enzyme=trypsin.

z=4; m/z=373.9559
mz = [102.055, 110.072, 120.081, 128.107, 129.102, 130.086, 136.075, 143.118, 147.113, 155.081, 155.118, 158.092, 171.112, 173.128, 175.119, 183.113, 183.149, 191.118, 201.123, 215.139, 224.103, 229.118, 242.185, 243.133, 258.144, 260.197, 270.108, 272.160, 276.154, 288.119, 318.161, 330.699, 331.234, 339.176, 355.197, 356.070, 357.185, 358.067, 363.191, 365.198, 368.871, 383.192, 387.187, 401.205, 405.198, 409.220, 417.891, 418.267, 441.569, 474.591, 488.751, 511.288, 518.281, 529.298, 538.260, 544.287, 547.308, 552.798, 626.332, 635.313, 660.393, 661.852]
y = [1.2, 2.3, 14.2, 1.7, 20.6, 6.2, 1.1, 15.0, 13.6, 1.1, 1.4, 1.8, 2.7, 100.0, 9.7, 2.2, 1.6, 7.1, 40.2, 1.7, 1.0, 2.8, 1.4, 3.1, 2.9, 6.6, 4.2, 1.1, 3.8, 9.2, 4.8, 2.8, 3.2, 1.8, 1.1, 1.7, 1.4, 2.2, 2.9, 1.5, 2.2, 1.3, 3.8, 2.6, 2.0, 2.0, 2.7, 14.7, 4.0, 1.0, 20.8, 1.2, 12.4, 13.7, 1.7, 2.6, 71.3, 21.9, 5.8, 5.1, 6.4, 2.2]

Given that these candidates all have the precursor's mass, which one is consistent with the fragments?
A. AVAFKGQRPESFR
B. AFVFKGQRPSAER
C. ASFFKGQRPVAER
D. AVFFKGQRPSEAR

(A)

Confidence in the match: 99%
Peak labels:
- y9++, 552.798
- y8++, 488.751
- a2, 143.118
- F immonium, 120.081
- y1, 175.119
- y10++, 626.332
- y5, 635.313
- y5++, 318.161
- y11+++, 441.569
- y10+++, 417.891
- b2, 171.112
- y9-NH3++, 544.287
- y11++, 661.852
- y9+++, 368.871
- y3, 409.220
- y1-NH3, 158.092
- y4, 538.260
- E immonium, 102.055
- y12+++, 474.591
Further peaks fit a co-eluting peptide: SLESALK (2+), giving y1 147.113, b2 201.123, y2 260.197, y3 331.234, y4 418.267, y5 547.308, y6 660.393